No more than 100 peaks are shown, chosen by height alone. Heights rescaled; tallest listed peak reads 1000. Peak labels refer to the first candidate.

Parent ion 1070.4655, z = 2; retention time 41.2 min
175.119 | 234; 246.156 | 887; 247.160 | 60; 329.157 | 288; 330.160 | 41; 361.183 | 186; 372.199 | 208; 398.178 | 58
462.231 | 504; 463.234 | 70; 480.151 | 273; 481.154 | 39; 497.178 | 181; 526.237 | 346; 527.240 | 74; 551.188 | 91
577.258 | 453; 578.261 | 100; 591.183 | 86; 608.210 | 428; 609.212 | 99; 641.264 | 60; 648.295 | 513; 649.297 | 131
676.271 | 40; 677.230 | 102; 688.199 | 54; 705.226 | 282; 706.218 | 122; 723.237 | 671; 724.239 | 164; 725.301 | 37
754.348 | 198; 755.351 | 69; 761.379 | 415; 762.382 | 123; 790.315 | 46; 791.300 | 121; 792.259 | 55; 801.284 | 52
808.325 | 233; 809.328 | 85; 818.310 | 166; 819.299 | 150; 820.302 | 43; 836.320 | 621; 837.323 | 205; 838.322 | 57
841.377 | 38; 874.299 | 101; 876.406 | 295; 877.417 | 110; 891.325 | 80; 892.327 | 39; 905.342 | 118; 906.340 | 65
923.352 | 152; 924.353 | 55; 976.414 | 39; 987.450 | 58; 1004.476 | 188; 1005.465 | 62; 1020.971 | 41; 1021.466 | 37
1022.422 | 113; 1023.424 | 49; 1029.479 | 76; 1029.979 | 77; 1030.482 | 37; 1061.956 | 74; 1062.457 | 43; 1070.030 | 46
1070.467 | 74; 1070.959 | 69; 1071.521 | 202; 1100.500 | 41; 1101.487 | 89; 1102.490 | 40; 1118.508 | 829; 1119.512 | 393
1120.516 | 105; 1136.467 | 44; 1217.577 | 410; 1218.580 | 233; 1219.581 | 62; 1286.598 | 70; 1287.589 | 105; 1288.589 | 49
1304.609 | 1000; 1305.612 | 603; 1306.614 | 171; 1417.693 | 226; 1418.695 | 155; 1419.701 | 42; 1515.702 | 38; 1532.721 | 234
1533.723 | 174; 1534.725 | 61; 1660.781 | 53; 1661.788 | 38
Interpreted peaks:
mz,ion
175.119,y1
246.156,y2
247.160,y2 iso1
329.157,b3
330.160,b3 iso1
361.183,y3
462.231,y4
463.234,y4 iso1
480.151,b4
481.154,b4 iso1
551.188,internal DRC(triox)Q
577.258,y5
578.261,y5 iso1
591.183,b5-NH3
608.210,b5
609.212,b5 iso1
648.295,y6
649.297,y6 iso1
705.226,b6-H2O
723.237,b6
724.239,b6 iso1
761.379,y7
762.382,y7 iso1
808.325,a7
809.328,a7 iso1
818.310,b7-H2O
819.299,b7-NH3
820.302,b7-NH3 iso1
836.320,b7
837.323,b7 iso1
838.322,b7 iso2
876.406,y8
877.417,y8 iso1
905.342,b8-H2O
906.340,b8-H2O iso1
923.352,b8
924.353,b8 iso1
1022.422,b9
1023.424,b9 iso1
1061.956,p-NH3^2
1062.457,p-NH3^2 iso1
1070.467,p^2
1070.959,p^2 iso1
1100.500,y10-H2O
1101.487,y10-NH3
1102.490,y10-NH3 iso1
1118.508,y10
1119.512,y10 iso1
1120.516,y10 iso2
1136.467,b10
1217.577,y11
1218.580,y11 iso1
1219.581,y11 iso2
1286.598,y12-H2O
1287.589,y12-NH3
1288.589,y12-NH3 iso1
1304.609,y12
1305.612,y12 iso1
1306.614,y12 iso2
1417.693,y13
1418.695,y13 iso1
1419.701,y13 iso2
1515.702,y14-NH3
1532.721,y14
1533.723,y14 iso1
1534.725,y14 iso2
1660.781,y15
1661.788,y15 iso1
Suggested sequence: GDRC(triox)QDLSVNQDLADTDAR
Probability correct: 0.90
Calculated mass: 2138.9135 Da; Error: +1.4 ppm; Bonds covered: 16 of 18; Protein's organism: Mus musculus

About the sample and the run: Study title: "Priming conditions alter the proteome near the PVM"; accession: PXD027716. Sample: Mus musculus. Sample details: strain: T. gondii ME49 expressing GFP and luciferase; material: bone marrow-derived dendritic cells; treatment: Toxoplasma gondii infection; time: 2 h post-infection. Digestion: trypsin. Precursors were fragmented using HCD; instrument: Q Exactive HF.